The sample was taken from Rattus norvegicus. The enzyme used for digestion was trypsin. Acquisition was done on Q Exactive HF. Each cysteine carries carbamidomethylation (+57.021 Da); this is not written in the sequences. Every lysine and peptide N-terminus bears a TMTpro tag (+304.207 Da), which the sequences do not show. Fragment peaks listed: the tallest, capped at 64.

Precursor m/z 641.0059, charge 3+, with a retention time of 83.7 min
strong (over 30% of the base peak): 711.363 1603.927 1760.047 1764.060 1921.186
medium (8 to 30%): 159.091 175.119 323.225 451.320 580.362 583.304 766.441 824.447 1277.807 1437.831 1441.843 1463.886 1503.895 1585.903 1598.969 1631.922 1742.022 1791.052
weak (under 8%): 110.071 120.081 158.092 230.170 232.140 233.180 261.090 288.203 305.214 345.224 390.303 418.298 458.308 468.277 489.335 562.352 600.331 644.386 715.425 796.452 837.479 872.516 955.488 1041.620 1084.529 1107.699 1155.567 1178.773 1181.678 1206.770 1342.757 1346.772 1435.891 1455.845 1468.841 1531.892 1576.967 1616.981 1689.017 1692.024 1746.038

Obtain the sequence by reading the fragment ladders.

Taking the precursor at m/z 641.0059 with its charge of 3+, we get a neutral mass of 1919.996 Da.

The y series is read from the C-terminus and starts from water plus a proton (19.018):
y1 451.320: +432.302 = K(+304.21)
y2 580.362: +129.042 = E
y3 766.441: +186.079 = W
y4 837.479: +71.038 = A
MH+ exceeds the last y ion by 1083.52, corresponding to a gap, not read here

b-ion ladder, read starting at the N-terminus, from a single proton (1.007):
b1 468.277: +467.270 = Y with the terminal +304.21
b2 583.304: +115.027 = D
b3 711.363: +128.059 = Q
b4 824.447: +113.084 = L/I
b5 955.488: +131.041 = M
b6 1084.529: +129.041 = E
b7 1155.567: +71.038 = A
Step from the final b ion to the whole peptide (MH+ - H2O): 747.43 = a gap, not read here

Spectrum assigned to YDQLMEAWEK (calc. 1919.995 Da). Caveat: nothing in these steps tells L from I.

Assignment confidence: 99%
Fragment ions:
| m/z | ion |
|---|---|
| 159.091 | Imm-W |
| 305.214 | intact tag |
| 451.320 | y1 |
| 468.277 | b1 |
| 562.352 | y2-H2O |
| 580.362 | y2 |
| 583.304 | b2 |
| 711.363 | b3 |
| 766.441 | y3 |
| 796.452 | a4 |
| 824.447 | b4 |
| 837.479 | y4 |
| 955.488 | b5 |
| 1084.529 | b6 |
| 1155.567 | b7 |